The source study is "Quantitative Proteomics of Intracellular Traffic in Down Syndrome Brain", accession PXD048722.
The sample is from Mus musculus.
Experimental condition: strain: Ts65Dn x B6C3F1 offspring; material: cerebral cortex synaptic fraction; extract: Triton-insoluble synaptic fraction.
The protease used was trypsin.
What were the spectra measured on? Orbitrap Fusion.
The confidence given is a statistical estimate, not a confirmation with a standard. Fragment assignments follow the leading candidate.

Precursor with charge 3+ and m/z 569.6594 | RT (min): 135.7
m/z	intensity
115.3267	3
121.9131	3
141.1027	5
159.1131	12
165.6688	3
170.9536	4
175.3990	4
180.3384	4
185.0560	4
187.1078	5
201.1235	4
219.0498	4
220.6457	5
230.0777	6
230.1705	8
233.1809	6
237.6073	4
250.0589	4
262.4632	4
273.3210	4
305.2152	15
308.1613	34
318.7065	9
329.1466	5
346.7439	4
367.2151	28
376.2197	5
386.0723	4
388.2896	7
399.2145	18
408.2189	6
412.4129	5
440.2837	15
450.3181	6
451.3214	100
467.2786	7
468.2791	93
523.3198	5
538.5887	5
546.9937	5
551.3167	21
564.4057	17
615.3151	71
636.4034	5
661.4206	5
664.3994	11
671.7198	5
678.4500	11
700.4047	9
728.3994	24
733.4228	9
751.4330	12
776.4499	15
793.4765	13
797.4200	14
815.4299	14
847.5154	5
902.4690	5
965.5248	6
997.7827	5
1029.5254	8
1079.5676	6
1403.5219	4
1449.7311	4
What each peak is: 451.3214 y1 +K(tmtpro); 564.4057 y2 +L; 678.4500 y3 +N; 793.4765 y4 +D; 468.2791 b1 +(tmtpro)-Y; 615.3151 b2 +M(ox); 728.3994 b3 +L; 815.4299 b4 +S; 1029.5254 b6 +VD; 661.4206 y3-17; 776.4499 y4-17; 551.3167 b2-64; 664.3994 b3-64; 751.4330 b4-64; 797.4200 b4-18; 965.5248 b6-64; 1079.5676 b7-64; 440.2837 a1; 700.4047 a3; 159.1131 internal SV-28; 187.1078 internal SV; 201.1235 internal LS; 230.0777 internal DN; 329.1466 internal VDN; 305.2152 tag ion
Match: (tmtpro)-YM(ox)LSVDNLK(tmtpro) 99%
Modifications: a TMTpro tag on the N-terminus, oxidation on M2 and a TMTpro tag on K9
Elemental formula: C64[13C]14H129N13[15N]4O22S
Mass error: -0.4 ppm
Cleavages seen: 8 of 8
Taxon: Mus musculus
Observed mass: 1705.956 Da